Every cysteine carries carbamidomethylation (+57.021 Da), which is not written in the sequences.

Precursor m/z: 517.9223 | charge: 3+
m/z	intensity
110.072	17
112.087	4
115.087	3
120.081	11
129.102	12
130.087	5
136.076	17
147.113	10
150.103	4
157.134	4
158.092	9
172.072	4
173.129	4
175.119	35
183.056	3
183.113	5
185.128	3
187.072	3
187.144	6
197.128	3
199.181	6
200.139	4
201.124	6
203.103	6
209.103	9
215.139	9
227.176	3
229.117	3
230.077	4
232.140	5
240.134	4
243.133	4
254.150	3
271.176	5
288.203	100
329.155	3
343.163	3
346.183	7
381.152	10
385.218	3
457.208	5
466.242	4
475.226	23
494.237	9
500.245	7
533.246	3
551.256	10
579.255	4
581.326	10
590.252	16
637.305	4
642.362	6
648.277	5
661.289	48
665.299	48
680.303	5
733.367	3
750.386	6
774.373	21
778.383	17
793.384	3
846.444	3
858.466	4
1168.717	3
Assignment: HAGDLGNIIADENGR
Confidence in the match: 0.99
Other contenders: nothing close
PTMs: none; Chemical formula: C63H102N22O24; Theoretical neutral mass: 1550.7437 Da; Error: +0.9 ppm; Explained intensity: 56%; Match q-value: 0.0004; Stretches of unproven order: H1-A2, G3-D4
Explained peaks: 110.07 = immonium H | 112.09 = immonium R-NH3 | 157.13 = int(IA-CO) | 158.09 = y1-NH3 | 172.07 = int(GN) | 175.12 = y1 | 185.13 = int(IA) | 187.07 = int(AD) | 199.18 = int(II-CO) | 201.12 = int(DL-CO) | 209.10 = b2 | 227.18 = int(II) | 229.12 = int(DL) | 232.14 = y2 | 329.16 = y3-NH3 | 343.16 = int(GDLG) | 346.18 = y3 | 381.15 = b4 | 466.24 = a5 | 475.23 = y4 | 494.24 = b5 | 533.25 = b6-H2O | 551.26 = b6 | 590.25 = y5 | 637.31 = a7 | 648.28 = b7-NH3 | 661.29 = y6 | 665.30 = b7 | 750.39 = a8 | 774.37 = y7 | 778.38 = b8

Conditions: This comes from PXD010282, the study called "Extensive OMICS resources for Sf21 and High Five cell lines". Organisms in this study: Spodoptera frugiperda and Trichoplusia ni. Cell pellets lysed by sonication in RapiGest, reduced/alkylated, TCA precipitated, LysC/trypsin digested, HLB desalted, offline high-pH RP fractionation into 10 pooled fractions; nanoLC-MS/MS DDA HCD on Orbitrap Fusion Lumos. Conditions of this sample: strain: Sf21; material: cells; extract: tryptic peptides, high pH reversed-phase prefractionated; method: MaxQuant Andromeda peak list, HCD FTMS. The enzyme used for digestion was trypsin. Processing: isotope clusters collapsed and converted to charge 1; other peaks left as measured.